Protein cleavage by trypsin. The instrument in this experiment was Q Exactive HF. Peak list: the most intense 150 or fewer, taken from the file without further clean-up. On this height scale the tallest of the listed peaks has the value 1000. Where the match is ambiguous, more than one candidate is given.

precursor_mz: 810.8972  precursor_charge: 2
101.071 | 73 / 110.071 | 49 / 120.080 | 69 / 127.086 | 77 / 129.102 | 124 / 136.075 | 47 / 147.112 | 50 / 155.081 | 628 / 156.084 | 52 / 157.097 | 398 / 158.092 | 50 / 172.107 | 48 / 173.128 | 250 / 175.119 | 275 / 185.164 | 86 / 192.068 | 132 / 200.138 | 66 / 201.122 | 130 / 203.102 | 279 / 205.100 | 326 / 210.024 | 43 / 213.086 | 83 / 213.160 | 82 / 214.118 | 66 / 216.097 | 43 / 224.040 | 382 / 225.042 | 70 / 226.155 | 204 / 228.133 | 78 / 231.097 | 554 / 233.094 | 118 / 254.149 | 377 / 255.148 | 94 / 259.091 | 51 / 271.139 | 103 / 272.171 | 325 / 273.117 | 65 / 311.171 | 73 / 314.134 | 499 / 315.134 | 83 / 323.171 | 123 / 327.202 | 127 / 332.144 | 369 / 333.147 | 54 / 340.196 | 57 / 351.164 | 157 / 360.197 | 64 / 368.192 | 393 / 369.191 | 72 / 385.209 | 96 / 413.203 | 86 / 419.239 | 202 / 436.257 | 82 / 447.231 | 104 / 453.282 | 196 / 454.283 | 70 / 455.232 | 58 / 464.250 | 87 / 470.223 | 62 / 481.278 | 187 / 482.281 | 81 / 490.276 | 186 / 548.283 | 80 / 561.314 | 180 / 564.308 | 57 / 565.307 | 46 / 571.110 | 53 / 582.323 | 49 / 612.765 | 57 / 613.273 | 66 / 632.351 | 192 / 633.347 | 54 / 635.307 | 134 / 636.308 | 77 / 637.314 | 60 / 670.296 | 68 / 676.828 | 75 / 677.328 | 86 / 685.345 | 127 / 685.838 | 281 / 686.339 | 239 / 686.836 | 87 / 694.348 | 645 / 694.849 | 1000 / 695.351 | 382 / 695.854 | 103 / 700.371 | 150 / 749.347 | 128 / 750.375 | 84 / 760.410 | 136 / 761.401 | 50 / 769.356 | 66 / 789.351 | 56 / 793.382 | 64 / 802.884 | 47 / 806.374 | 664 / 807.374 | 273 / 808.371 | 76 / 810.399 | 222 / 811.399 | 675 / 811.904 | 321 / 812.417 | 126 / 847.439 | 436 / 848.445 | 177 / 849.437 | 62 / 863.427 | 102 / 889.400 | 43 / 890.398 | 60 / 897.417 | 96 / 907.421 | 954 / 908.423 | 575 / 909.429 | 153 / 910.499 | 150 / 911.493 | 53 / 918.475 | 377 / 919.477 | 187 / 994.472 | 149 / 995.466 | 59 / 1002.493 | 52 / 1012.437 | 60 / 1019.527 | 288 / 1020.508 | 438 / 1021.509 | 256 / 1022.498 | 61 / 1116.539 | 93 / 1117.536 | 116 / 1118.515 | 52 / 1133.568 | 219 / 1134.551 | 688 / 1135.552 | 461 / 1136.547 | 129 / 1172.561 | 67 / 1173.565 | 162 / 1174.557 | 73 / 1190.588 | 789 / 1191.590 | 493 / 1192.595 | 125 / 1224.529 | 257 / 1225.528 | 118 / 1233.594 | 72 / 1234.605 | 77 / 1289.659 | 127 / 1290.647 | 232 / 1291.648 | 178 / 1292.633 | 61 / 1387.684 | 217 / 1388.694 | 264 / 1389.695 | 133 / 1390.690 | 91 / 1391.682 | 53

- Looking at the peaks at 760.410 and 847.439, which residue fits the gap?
  The interval measures 87.029 and matches serine (S), residue mass 87.032.

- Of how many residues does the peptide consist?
  16 residues.

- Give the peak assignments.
  imm(Q) 101.071
imm(F) 120.080
y1-NH3 158.092
y1 175.119
a2 203.102
b2-H2O 213.086
int. AAA 214.118
b2 231.097
y2-NH3 255.148
int. VGN 271.139
y2 272.171
int. GNT 273.117
b3-H2O 314.134
b3-H2O iso1 315.134
b3 332.144
b3 iso1 333.147
b4-H2O 413.203
y3 419.239
b5-H2O 470.223
y4 490.276
y5 561.314
y6 632.351
y7 760.410
y8 847.439
y8 iso1 848.445
y9 918.475
y9 iso1 919.477
y10-NH3 1002.493
y10 1019.527
y11-NH3 1116.539
y11-NH3 iso1 1117.536
y11 1133.568
y12-NH3 1173.565
y12 1190.588
y12 iso1 1191.590
y12 iso2 1192.595
y13 1289.659

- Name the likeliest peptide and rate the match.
  #1 TETVGNTASQAAAFPR | 0.90

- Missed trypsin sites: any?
  The peptide contains none.

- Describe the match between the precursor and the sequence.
  The theoretical m/z is 810.9025, which gives an error of -6.5 ppm.

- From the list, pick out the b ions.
  b2 and b3.